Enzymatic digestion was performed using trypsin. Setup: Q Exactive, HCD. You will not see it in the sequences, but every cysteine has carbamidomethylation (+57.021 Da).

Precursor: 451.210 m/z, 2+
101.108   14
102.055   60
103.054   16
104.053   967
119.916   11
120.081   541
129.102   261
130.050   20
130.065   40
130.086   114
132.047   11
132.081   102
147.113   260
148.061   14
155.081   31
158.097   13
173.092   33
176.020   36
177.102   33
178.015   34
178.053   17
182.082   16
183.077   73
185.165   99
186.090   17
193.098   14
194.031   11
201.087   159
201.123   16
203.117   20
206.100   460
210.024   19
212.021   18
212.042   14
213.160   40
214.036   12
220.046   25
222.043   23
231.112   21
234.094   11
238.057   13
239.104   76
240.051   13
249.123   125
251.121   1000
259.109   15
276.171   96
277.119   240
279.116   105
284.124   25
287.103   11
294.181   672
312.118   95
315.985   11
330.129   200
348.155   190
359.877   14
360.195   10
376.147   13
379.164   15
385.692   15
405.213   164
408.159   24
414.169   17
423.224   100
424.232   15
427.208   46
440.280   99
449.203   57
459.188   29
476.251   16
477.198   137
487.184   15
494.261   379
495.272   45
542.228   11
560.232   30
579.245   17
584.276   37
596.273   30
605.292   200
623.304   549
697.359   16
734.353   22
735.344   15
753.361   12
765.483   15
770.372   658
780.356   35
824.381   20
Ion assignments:
147.11  y(1) +K
294.18  y(2) +F
423.22  y(3) +E
494.26  y(4) +A
623.30  y(5) +E
770.37  y(6) +F
385.69  y(6)^2
279.12  b(2) +MF
408.16  b(3) +E
129.10  y(1)-H2O
130.09  y(1)-NH3
276.17  y(2)-H2O
405.21  y(3)-H2O
476.25  y(4)-H2O
605.29  y(5)-H2O
251.12  a(2)
173.09  int(EA-CO)
183.08  int(EA-H2O)
201.09  int(EA)
249.12  int(FE-CO)
259.11  int(FE-H2O)
277.12  int(FE)
312.12  int(EAE-H2O)
330.13  int(EAE)
348.16  int(FEA)
477.20  int(FEAE)
101.11  imm(K)
102.06  imm(E)
104.05  imm(M)
120.08  imm(F)
Leading candidate: MFEAEFK
Estimated probability: 99%
Competing matches: none close
PTMs: none | Elemental formula: C42H60N8O12S | Monoisotopic mass: 900.4051 Da | Backbone bonds with an ion: 6 of 6 | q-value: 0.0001 | Precursor neutral mass: 900.405 Da